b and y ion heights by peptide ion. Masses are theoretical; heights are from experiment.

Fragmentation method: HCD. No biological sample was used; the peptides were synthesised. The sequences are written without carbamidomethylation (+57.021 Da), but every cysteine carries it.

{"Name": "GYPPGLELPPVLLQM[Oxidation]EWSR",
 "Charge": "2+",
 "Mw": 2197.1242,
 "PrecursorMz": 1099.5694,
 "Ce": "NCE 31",
 "x": [221.092, 318.145, 585.303, 686.358, 714.346, 827.430, 852.367, 941.001, 965.451, 989.527, 1078.535, 1274.656, 1371.709, 1484.793],
 "relInt": [2, 3, 5, 12, 5, 20, 2, 3, 3, 100, 3, 3, 32, 3],
 "label": ["b2", "b3", "b6", "y11²⁺", "b7", "b8", "y6", "y16²⁺", "y7", "y17²⁺", "y8", "y10", "y11", "y12"]}

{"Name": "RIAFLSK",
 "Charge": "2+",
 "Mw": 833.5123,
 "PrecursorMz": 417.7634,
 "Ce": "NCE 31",
 "x": [147.113, 234.145, 270.192, 341.230, 344.711, 347.229, 488.298, 494.297, 565.334, 601.382, 678.419, 688.414],
 "relInt": [45, 59, 2, 18, 2, 5, 100, 2, 3, 77, 2, 37],
 "label": ["y1", "y2", "b2", "b3", "b6²⁺", "y3", "b4", "y4", "y5", "b5", "y6", "b6"]}

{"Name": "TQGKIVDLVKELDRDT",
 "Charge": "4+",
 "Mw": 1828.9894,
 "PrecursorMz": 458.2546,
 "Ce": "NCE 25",
 "x": [230.114, 314.195, 371.708, 391.194, 415.230, 434.902, 438.725, 488.259, 506.221, 515.294, 528.314, 534.302, 544.801, 570.984, 576.988, 602.314, 619.305, 651.849, 708.391, 748.347, 876.442],
 "relInt": [17, 3, 3, 3, 3, 3, 32, 8, 6, 1, 7, 100, 14, 18, 25, 38, 6, 11, 12, 6, 3],
 "label": ["b2", "b6²⁺", "b7²⁺", "y3", "b4", "y11³⁺", "y7²⁺", "y8²⁺", "y4", "y13³⁺", "b5", "y14³⁺", "y9²⁺", "b15³⁺", "y15³⁺", "y10²⁺", "y5", "y11²⁺", "y12²⁺", "y6", "y7"]}

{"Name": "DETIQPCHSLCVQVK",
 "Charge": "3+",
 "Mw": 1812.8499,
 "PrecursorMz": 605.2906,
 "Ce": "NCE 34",
 "x": [147.113, 245.077, 246.181, 346.124, 374.240, 473.308, 485.761, 565.776, 587.267, 614.302, 633.339, 678.332, 734.874, 746.423, 785.397, 833.455, 970.514, 1130.545, 1227.597],
 "relInt": [62, 100, 28, 40, 11, 8, 17, 19, 2, 83, 12, 3, 4, 8, 10, 21, 14, 3, 17],
 "label": ["y1", "b2", "y2", "b3", "y3", "y4", "y8²⁺", "y9²⁺", "b5", "y10²⁺", "y5", "y11²⁺", "y12²⁺", "y6", "y13²⁺", "y7", "y8", "y9", "y10"]}

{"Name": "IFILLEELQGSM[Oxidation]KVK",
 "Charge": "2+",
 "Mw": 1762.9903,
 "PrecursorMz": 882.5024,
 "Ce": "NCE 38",
 "x": [147.113, 246.181, 261.160, 374.244, 487.328, 521.312, 600.412, 608.344, 665.365, 793.424, 906.508, 1035.550, 1164.593, 1277.677, 1390.761, 1503.845],
 "relInt": [5, 3, 100, 44, 9, 3, 1, 3, 9, 4, 5, 4, 7, 6, 3, 1],
 "label": ["y1", "y2", "b2", "b3", "b4", "y4", "b5", "y5", "y6", "y7", "y8", "y9", "y10", "y11", "y12", "y13"]}

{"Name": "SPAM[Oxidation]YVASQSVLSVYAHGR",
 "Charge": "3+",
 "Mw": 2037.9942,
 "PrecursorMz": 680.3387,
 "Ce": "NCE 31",
 "x": [175.119, 185.092, 232.140, 256.129, 302.154, 351.688, 369.199, 395.204, 403.165, 440.236, 451.746, 501.280, 566.228, 603.300, 652.341, 665.296, 687.860, 702.368, 736.333, 789.400, 818.926, 823.365, 902.484, 951.424, 1001.553, 1038.456, 1088.585, 1137.525, 1216.643, 1250.609, 1303.675, 1374.712],
 "relInt": [6, 7, 9, 10, 9, 5, 15, 8, 12, 26, 10, 3, 8, 65, 3, 17, 6, 27, 25, 100, 4, 5, 77, 7, 9, 13, 14, 4, 3, 2, 4, 3],
 "label": ["y1", "b2", "y2", "b3", "y5²⁺", "y6²⁺", "y3", "y7²⁺", "b4", "y4", "y8²⁺", "y9²⁺", "b5", "y5", "y12²⁺", "b6", "y13²⁺", "y6", "b7", "y7", "y15²⁺", "b8", "y8", "b9", "y9", "b10", "y10", "b11", "y11", "b12", "y12", "y13"]}

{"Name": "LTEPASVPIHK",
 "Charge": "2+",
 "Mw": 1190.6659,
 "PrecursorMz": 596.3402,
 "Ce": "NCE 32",
 "x": [147.113, 215.139, 284.172, 344.182, 376.227, 397.256, 424.753, 489.274, 494.309, 593.377, 680.409, 751.446, 848.499, 977.541, 1078.589],
 "relInt": [16, 25, 28, 3, 4, 3, 84, 2, 100, 11, 22, 18, 84, 8, 3],
 "label": ["y1", "b2", "y2", "b3", "y7²⁺", "y3", "y8²⁺", "y9²⁺", "y4", "y5", "y6", "y7", "y8", "y9", "y10"]}

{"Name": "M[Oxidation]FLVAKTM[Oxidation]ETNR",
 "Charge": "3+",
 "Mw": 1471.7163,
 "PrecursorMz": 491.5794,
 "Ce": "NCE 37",
 "x": [175.119, 289.162, 295.111, 384.171, 390.210, 408.195, 448.219, 483.737, 519.252, 533.271, 589.814, 649.810, 663.348, 666.288, 767.335, 895.430, 966.467, 1065.536],
 "relInt": [66, 20, 38, 9, 50, 43, 62, 71, 79, 39, 14, 5, 4, 48, 100, 36, 32, 7],
 "label": ["y1", "y2", "b2", "y6²⁺", "y3", "b3", "y7²⁺", "y8²⁺", "y4", "y9²⁺", "y10²⁺", "b11²⁺", "y11²⁺", "y5", "y6", "y7", "y8", "y9"]}

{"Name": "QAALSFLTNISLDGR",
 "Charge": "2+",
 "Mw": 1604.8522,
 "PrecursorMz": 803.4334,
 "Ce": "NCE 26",
 "x": [175.119, 200.103, 232.140, 271.140, 347.167, 384.224, 460.251, 471.256, 547.283, 611.825, 618.325, 660.367, 668.367, 731.409, 774.410, 832.456, 875.458, 946.499, 988.542, 1059.583, 1135.611, 1146.615, 1222.643, 1335.727, 1406.764, 1477.801],
 "relInt": [2, 34, 26, 53, 16, 20, 10, 8, 46, 2, 8, 18, 1, 5, 35, 2, 85, 2, 66, 5, 59, 1, 100, 31, 30, 3],
 "label": ["y1", "b2", "y2", "b3", "y3", "b4", "y4", "b5", "y5", "y11²⁺", "b6", "y6", "y12²⁺", "b7", "y7", "b8", "y8", "b9", "y9", "b10", "y10", "b11", "y11", "y12", "y13", "y14"]}

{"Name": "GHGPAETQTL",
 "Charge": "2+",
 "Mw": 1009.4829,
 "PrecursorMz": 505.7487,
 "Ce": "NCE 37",
 "x": [132.102, 195.088, 233.150, 252.109, 275.124, 325.648, 349.162, 361.208, 389.678, 420.199, 440.201, 549.242, 650.289, 778.348, 879.396],
 "relInt": [68, 92, 98, 41, 4, 13, 5, 1, 2, 44, 2, 100, 45, 34, 6],
 "label": ["y1", "b2", "y2", "b3", "b6²⁺", "b7²⁺", "b4", "y3", "b8²⁺", "b5", "b9²⁺", "b6", "b7", "b8", "b9"]}

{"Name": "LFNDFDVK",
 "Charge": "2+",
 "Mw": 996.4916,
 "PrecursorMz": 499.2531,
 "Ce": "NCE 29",
 "x": [147.113, 246.181, 261.160, 361.208, 375.203, 442.711, 490.230, 508.277, 623.304, 737.346, 752.325, 884.415],
 "relInt": [8, 24, 18, 6, 2, 3, 2, 12, 12, 100, 1, 48],
 "label": ["y1", "y2", "b2", "y3", "b3", "y7²⁺", "b4", "y4", "y5", "y6", "b6", "y7"]}

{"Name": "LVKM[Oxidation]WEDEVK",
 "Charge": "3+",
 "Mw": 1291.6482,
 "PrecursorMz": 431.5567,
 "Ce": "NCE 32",
 "x": [147.113, 213.160, 246.181, 375.224, 490.251, 540.755, 590.289, 619.293, 805.373, 952.408],
 "relInt": [100, 15, 66, 36, 50, 49, 19, 22, 58, 46],
 "label": ["y1", "b2", "y2", "y3", "y4", "y8²⁺", "y9²⁺", "y5", "y6", "y7"]}

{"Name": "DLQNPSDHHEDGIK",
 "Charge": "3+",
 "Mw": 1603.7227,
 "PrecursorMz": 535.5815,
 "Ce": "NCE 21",
 "x": [147.113, 229.118, 317.218, 357.177, 418.206, 454.199, 471.220, 519.236, 567.762, 568.273, 624.784, 644.763, 688.813, 729.816],
 "relInt": [3, 26, 4, 13, 5, 6, 9, 4, 57, 35, 94, 3, 100, 4],
 "label": ["y1", "b2", "y3", "b3", "y7²⁺", "b8²⁺", "b4", "y9²⁺", "y10²⁺", "b5", "y11²⁺", "b11²⁺", "y12²⁺", "b13²⁺"]}

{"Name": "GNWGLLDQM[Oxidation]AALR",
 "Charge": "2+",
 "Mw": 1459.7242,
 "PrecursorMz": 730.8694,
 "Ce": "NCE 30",
 "x": [172.072, 175.119, 288.203, 358.151, 359.240, 415.172, 430.277, 467.245, 528.257, 577.313, 645.337, 702.359, 705.371, 820.398, 933.482, 1046.566, 1103.588],
 "relInt": [8, 22, 19, 10, 13, 19, 17, 6, 12, 19, 17, 4, 35, 86, 100, 26, 72],
 "label": ["b2", "y1", "y2", "b3", "y3", "b4", "y4", "y8²⁺", "b5", "y5", "y11²⁺", "y12²⁺", "y6", "y7", "y8", "y9", "y10"]}